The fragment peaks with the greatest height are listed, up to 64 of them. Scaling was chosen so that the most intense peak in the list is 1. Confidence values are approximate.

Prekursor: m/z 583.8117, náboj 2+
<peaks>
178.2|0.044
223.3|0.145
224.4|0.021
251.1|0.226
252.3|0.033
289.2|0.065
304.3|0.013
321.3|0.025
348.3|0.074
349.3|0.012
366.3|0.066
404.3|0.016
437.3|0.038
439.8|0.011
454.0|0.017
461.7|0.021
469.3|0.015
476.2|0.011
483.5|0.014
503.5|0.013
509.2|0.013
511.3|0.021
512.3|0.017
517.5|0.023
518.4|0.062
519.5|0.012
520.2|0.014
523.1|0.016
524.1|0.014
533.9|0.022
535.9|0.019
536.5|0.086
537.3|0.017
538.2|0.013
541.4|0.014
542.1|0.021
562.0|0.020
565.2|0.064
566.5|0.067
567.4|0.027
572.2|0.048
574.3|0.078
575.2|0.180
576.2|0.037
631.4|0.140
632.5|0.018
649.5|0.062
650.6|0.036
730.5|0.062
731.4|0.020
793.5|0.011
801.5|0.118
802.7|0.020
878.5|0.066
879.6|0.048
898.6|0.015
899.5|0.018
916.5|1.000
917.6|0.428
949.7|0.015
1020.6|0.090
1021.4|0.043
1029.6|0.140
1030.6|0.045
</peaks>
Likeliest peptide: HIDAVLNDAAK
Certainty: 99%
Modifications: none; Calculated mass: 1165.6091 Da; Precursor mass error: -0.2 ppm; Bond coverage: 9 of 10; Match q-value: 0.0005; From protein: DhaL domain-containing protein (SAMN02745229_02239, A0A1M5ZGR2); Location: 360-370; Stretches of unproven order: none
Marked peaks: 289.2 y3, 404.3 y4, 631.4 y6, 730.5 y7, 801.5 y8, 916.5 y9, 1029.6 y10, 251.1 b2, 366.3 b3, 437.3 b4, 536.5 b5, 649.5 b6, 878.5 b8, 1020.6 b10, 348.3 b3-H2O, 223.3 a2, 575.2 parent-H2O 2+, 632.5 y6 isotope, 731.4 y7 isotope, 917.6 y9 isotope, 1021.4 b10 isotope, 1030.6 y10 isotope

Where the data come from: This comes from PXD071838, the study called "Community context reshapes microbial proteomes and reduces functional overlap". Proteolysis was carried out with trypsin. MS/MS fragmentation: CID. The fragment scans are low resolution (about ±0.5 m/z).